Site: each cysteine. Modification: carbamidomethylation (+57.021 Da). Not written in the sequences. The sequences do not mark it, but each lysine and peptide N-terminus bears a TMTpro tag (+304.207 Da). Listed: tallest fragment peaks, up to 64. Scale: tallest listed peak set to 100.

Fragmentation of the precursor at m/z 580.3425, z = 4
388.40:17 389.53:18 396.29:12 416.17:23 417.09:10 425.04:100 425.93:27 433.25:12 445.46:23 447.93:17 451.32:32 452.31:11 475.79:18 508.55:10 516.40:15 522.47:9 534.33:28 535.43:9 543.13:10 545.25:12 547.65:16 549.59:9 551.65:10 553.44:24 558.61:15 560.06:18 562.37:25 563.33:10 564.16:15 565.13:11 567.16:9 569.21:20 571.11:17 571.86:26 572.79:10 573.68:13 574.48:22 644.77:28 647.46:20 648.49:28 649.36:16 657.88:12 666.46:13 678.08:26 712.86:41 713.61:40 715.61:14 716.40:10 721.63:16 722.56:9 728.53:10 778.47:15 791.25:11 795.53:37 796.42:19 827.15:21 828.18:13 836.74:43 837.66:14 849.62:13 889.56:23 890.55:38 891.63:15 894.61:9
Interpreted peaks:
b1 433.25
y7++ 447.93
b2 534.33
b2 isotope 535.43
y4 553.44
b3 647.46
y5 666.46
b7++ 712.86
y9++ 728.53
y6-NH3 778.47
y6 795.53
y6 isotope 796.42
b9++ 827.15
y11++ 836.74
y7 894.61
Likeliest peptide: QTISEKEVELQHIR (0.99)
Molecular formula: C89[13C]14H174N24[15N]4O31
Intensity explained: 26%
Bonds covered: 8 of 13
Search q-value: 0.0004
Protein's organism: Homo sapiens

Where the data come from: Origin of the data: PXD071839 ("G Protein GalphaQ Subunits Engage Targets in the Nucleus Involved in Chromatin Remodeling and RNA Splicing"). Species of origin: Homo sapiens. Sample details: strain: HEK293A; material: cells; extract: streptavidin pulldown of biotinylated proteins; multiplexed conditions: Galphaq(Q209L)-TurboID, Galphaq(wild type)-TurboID, TurboID-CaaX control. Protein digestion was performed with trypsin. These are CID spectra acquired on Orbitrap Fusion. Fragments were measured at unit resolution, so match them within 0.5 m/z.